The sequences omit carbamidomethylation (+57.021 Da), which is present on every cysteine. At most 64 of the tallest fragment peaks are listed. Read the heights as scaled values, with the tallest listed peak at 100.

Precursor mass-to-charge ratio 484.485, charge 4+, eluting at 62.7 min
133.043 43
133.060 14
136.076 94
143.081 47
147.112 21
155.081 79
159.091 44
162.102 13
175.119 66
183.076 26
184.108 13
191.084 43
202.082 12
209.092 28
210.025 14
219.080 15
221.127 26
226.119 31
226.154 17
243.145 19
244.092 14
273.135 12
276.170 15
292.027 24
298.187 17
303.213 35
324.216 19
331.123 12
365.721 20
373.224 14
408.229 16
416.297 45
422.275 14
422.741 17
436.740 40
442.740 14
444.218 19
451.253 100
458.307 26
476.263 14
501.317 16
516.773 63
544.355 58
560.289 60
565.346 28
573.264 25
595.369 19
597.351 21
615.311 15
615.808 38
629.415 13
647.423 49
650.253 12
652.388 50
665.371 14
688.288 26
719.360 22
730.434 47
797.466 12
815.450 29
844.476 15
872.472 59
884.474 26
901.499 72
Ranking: {"NKSNEDQSMGNWQIKR": "99%"}
Modified residues: none; Monoisotopic mass: 1933.9065 Da; Intensity explained: 49%; Cleavages seen: 13 of 15; From protein: Prelamin-A/C (LMNA, P02545); Protein positions: 456-471; Order not shown by the fragments: N1-K2, S3-N4
Marked peaks: y7(2+) 451.253 | y7 901.499 | y1 175.119 | y8(2+) 516.773 | y9(2+) 560.289 | y4 544.355 | y5 730.434 | y3 416.297 | immonium W 159.091 | int(SM-CO) 191.084 | y10-NH3(2+) 615.808 | y2 303.213 | b2-NH3 226.119 | y7-NH3 884.474 | b6 688.288 | b5 573.264 | y5(2+) 365.721 | b2 243.145 | b4 444.218 | y6(2+) 422.741 | y6 844.476 | int(SM) 219.080 | y10-H2O(2+) 615.311 | y7-NH3(2+) 442.740 | int(NE) 244.092 | int(SN) 202.082 | int(SNE) 331.123

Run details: The study covers Homo sapiens and Mus musculus. The proteins had been digested by trypsin. What were the spectra measured on? Q Exactive.